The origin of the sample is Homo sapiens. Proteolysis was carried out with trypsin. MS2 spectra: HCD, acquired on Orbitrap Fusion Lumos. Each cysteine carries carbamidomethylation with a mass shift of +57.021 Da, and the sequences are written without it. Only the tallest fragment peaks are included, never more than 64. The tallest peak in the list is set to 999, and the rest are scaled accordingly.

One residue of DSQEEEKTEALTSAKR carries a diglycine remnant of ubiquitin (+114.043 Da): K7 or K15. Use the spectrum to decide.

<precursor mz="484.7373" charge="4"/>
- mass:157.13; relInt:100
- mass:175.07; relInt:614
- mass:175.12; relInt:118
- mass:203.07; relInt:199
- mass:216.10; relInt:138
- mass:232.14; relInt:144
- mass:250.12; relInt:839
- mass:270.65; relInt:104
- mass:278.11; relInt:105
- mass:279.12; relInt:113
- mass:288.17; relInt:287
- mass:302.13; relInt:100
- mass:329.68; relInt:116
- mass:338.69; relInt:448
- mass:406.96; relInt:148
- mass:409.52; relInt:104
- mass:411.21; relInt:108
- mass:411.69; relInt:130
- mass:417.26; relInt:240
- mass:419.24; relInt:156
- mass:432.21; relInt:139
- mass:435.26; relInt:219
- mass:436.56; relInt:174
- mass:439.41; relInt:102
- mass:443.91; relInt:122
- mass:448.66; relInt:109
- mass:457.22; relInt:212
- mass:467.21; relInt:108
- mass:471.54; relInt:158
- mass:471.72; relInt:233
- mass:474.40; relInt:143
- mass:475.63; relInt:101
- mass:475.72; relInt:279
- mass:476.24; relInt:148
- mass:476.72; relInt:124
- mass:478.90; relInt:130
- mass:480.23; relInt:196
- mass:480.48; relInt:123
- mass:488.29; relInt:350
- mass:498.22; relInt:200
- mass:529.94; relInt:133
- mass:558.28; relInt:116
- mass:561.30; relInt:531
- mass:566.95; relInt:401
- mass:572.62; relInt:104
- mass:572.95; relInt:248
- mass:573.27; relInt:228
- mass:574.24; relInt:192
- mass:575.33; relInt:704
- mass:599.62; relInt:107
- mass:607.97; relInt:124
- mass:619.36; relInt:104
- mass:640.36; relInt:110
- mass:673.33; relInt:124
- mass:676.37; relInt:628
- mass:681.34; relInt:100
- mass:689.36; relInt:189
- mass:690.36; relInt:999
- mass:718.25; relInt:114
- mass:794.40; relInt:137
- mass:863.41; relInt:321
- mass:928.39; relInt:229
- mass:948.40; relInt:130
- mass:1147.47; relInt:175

The site is K15: DSQEEEKTEALTSAK(gg)R. The evidence from y5(2+) at 338.69, y4 at 575.33 and y5 at 676.37 fits K15 and not K7.

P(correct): 99%
Identified fragments: 575.33: y4, 676.37: y5, 175.07: a2, 338.69: y5(2+), 488.29: y3, 288.17: y4(2+), 417.26: y2, 203.07: b2, 480.23: precursor-H2O(4+), 574.24: b10(2+), 1147.47: b10, 794.40: y13-H2O(2+), 480.48: precursor-NH3(4+), 175.12: y1, 329.68: y5-H2O(2+), 718.25: b6, 302.13: internal-TEA